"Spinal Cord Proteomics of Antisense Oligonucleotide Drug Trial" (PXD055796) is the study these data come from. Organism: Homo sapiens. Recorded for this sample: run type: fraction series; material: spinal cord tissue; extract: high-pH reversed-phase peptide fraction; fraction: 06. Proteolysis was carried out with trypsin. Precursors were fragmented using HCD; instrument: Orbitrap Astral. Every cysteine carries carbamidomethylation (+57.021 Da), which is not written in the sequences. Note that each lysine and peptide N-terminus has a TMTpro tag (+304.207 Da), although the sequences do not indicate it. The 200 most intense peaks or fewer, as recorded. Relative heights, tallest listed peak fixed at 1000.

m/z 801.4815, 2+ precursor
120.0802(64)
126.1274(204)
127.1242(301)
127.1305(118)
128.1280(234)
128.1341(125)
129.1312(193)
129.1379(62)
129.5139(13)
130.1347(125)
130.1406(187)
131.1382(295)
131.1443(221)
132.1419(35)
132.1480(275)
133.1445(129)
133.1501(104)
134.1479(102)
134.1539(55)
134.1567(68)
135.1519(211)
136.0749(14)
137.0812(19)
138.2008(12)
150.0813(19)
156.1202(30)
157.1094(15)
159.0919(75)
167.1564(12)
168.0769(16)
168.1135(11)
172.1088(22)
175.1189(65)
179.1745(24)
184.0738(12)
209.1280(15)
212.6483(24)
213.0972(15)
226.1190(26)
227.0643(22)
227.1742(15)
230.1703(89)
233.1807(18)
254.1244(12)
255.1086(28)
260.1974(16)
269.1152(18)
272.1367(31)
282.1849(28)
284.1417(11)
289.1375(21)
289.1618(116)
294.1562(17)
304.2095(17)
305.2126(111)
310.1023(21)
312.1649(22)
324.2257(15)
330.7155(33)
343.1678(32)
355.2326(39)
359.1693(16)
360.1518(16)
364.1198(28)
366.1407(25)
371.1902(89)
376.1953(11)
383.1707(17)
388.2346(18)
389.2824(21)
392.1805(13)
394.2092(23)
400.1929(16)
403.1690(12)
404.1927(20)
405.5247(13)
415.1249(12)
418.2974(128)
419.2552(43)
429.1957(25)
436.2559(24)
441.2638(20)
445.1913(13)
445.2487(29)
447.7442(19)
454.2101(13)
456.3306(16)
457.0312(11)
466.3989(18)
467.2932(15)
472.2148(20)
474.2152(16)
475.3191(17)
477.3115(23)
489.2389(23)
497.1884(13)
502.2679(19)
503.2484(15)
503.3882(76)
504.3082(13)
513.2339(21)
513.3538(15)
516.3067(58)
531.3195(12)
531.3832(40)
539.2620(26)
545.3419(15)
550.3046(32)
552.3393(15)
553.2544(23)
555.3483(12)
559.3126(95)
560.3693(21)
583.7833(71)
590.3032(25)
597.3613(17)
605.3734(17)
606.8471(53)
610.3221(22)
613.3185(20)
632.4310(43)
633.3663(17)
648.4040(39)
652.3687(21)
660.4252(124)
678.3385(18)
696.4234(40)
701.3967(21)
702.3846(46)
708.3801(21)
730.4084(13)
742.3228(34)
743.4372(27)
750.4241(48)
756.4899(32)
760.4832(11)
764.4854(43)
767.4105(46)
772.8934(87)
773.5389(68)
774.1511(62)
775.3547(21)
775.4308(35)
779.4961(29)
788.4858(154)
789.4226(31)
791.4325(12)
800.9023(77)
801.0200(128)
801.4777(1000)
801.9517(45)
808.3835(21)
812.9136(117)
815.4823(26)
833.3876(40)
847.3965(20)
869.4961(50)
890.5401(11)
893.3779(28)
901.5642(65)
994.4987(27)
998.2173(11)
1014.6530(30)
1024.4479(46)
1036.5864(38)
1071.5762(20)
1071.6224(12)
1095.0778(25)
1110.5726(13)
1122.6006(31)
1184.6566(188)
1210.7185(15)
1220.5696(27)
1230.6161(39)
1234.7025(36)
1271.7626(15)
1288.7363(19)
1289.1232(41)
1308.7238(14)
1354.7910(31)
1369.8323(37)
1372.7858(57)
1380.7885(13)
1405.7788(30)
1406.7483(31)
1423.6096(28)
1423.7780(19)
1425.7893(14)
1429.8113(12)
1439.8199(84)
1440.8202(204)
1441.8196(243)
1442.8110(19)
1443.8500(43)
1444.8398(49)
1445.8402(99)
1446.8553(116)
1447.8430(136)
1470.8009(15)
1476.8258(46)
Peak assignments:
175.12: y1 +R
289.16: y2 +N
489.24: y4 +AE
701.40: y6 +LV
1071.58: y9 +EQI
1184.66: y10 +L
418.30: b1 +L
531.38: b2 +L
660.43: b3 +E
788.49: b4 +Q
901.56: b5 +I
1014.65: b6 +L
157.11: y1-H2O
272.14: y2-NH3
400.19: y3-H2O
472.21: y4-NH3
503.39: a2
632.43: a3
801.48: precursor 2+
355.23: internal QIL
371.19: internal LEQ
305.21: cleaved tag
126.13: tag reporter
127.12: tag reporter
127.13: tag reporter
128.13: tag reporter
128.13: tag reporter
129.13: tag reporter
129.14: tag reporter
130.13: tag reporter
130.14: tag reporter
131.14: tag reporter
131.14: tag reporter
132.14: tag reporter
132.15: tag reporter
133.14: tag reporter
133.15: tag reporter
134.15: tag reporter
134.15: tag reporter
134.16: tag reporter
135.15: tag reporter
Sequence: LLEQILVAENR (firm, 99%)
Calculated mass: 1600.9473 Da | Precursor error: +0.7 ppm | Matched intensity: 52% | Bonds covered: 9 of 10 | From protein: NAD(+) hydrolase SARM1 (SARM1, Q6SZW1) | Observed mass: 1600.948 Da